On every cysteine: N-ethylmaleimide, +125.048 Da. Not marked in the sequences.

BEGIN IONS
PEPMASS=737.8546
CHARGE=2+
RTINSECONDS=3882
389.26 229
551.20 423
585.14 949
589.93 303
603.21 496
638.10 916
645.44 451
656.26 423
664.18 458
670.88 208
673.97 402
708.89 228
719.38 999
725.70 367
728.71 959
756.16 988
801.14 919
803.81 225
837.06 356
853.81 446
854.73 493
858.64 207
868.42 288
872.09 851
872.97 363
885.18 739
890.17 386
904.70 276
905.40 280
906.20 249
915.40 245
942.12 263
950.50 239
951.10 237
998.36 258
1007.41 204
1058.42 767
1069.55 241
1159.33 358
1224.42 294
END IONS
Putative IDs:
1. LAMTWAYSPSYGK, 0.99
PTMs: none
Theoretical neutral mass: 1473.6962 Da
Precursor error: -1.1 ppm
Matched intensity: 43%
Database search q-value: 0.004
Measured neutral mass: 1473.695 Da
Order not shown by the fragments: L1-M3, P9-K13
Peak annotations: 551.20 -> y5, 585.14 -> b5-H2O, 603.21 -> b5, 638.10 -> y6, 673.97 -> b6, 728.71 -> precursor-H2O^2, 801.14 -> y7, 837.06 -> b7, 872.09 -> y8, 872.97 -> y8+i, 1058.42 -> y9, 1159.33 -> y10

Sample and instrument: Digested with trypsin. Instrument: Orbitrap Fusion Lumos; fragmentation: CID. Fragment tolerance: 0.5 m/z.